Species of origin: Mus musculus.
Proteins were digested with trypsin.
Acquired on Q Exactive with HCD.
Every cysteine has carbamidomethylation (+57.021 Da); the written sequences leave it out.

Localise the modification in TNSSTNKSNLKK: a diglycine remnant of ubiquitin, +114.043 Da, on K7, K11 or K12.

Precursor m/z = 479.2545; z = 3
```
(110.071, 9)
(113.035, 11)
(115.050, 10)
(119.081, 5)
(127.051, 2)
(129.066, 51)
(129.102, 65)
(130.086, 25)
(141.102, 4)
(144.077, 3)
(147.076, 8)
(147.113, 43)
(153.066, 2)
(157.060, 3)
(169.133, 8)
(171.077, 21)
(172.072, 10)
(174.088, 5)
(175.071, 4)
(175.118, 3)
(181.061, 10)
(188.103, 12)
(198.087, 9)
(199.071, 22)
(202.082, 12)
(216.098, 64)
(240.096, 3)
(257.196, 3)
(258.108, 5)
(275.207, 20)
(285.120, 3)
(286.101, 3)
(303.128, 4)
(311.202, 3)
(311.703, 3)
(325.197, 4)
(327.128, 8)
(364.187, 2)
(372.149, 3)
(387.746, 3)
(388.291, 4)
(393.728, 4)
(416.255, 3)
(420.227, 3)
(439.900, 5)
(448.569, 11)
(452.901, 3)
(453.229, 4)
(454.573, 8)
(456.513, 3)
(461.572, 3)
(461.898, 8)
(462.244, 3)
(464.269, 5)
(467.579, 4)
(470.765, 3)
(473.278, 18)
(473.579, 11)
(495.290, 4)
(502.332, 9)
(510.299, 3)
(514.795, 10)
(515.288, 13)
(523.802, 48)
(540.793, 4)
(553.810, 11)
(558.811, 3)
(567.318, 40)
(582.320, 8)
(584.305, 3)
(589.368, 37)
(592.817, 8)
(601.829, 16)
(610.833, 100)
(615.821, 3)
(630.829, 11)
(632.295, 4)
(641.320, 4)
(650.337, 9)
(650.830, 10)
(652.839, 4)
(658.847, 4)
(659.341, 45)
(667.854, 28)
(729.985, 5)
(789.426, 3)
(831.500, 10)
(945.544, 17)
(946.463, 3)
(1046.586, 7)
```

The modification sits at K7, so the peptide is TNSSTNK[+114.0429]SNLKK. Ion evidence (y2 at 275.207, y3 at 388.291 and y5 at 589.368) fits K7, not K11. Localization to K7 is in line with y1 at 147.113, y2 at 275.207 and y5 at 589.368; localization to K12 is not.

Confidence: 0.99
Fragment assignments:
m/z 129.102: y1-H2O
m/z 130.086: y1-NH3
m/z 147.076: internal SS-CO
m/z 147.113: y1
m/z 157.060: internal SS-H2O
m/z 174.088: internal NS-CO
m/z 175.071: internal SS
m/z 188.103: a2
m/z 198.087: b2-H2O
m/z 199.071: b2-NH3
m/z 202.082: internal NS
m/z 216.098: b2
m/z 257.196: y2-H2O
m/z 275.207: y2
m/z 285.120: b3-H2O
m/z 286.101: b3-NH3
m/z 303.128: b3
m/z 372.149: b4-H2O
m/z 388.291: y3
m/z 416.255: y6^2
m/z 464.269: y7-H2O^2
m/z 473.278: y7^2
m/z 473.579: prec-NH3^3
m/z 502.332: y4
m/z 514.795: y8-H2O^2
m/z 515.288: y8-NH3^2
m/z 523.802: y8^2
m/z 558.811: y9-NH3^2
m/z 567.318: y9^2
m/z 589.368: y5
m/z 601.829: y10-H2O^2
m/z 610.833: y10^2
m/z 658.847: y11-H2O^2
m/z 659.341: y11-NH3^2
m/z 667.854: y11^2
m/z 831.500: y6
m/z 945.544: y7
m/z 1046.586: y8